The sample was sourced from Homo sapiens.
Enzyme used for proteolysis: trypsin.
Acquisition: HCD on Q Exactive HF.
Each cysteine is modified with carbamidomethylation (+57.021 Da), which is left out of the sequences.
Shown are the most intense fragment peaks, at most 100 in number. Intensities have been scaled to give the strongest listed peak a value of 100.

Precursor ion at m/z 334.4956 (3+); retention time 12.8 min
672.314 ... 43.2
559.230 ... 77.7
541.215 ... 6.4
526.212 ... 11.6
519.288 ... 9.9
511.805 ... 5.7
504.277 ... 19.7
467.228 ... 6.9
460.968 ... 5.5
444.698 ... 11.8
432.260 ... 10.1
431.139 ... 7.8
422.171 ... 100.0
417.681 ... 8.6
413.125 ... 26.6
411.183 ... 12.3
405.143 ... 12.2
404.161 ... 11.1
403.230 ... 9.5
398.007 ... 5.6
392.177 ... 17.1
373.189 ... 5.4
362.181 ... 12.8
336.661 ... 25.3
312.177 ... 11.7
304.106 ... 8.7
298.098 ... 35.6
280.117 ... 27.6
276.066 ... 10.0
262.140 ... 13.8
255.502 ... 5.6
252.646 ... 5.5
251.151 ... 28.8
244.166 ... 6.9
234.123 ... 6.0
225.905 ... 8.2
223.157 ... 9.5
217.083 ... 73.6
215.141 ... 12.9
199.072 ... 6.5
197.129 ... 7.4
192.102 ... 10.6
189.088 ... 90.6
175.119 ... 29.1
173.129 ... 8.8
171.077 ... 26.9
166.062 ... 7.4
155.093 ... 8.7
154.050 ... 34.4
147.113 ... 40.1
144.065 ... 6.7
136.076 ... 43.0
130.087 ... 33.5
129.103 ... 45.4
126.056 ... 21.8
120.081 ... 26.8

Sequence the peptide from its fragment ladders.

The precursor at m/z 334.4956, charge 3+, has a neutral mass of 1000.465 Da.

y series (read from the C-terminus; start 19.018, water plus a proton):
y1 147.113: +128.095 = K
y2 262.140: +115.027 = D
y3 422.171: +160.031 = C(+57.02)
y4 559.230: +137.059 = H
y5 672.314: +113.084 = L/I
Gap between the last y ion and the whole peptide (MH+): 329.16 = residues not identified by this step

Sequence with mass gaps: [329.16]LHCDK. Each L may be isoleucine.

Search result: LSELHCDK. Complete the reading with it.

The gap of 329.16 is LSE, calculated 329.159.
Peptide mass: 1000.465 Da (calculated).

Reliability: 99%
Annotation: y1-H2O at 129.103, y1-NH3 at 130.087, y1 at 147.113, a2 at 173.129, y2 at 262.140, y4++ at 280.117, y5++ at 336.661, y6-H2O++ at 392.177, y3-H2O at 404.161, y3-NH3 at 405.143, LHC internal at 411.183, HCD internal at 413.125, y3 at 422.171, y7++ at 444.698, SELH internal at 467.228, LHCD internal at 526.212, y4-H2O at 541.215, y4 at 559.230, y5 at 672.314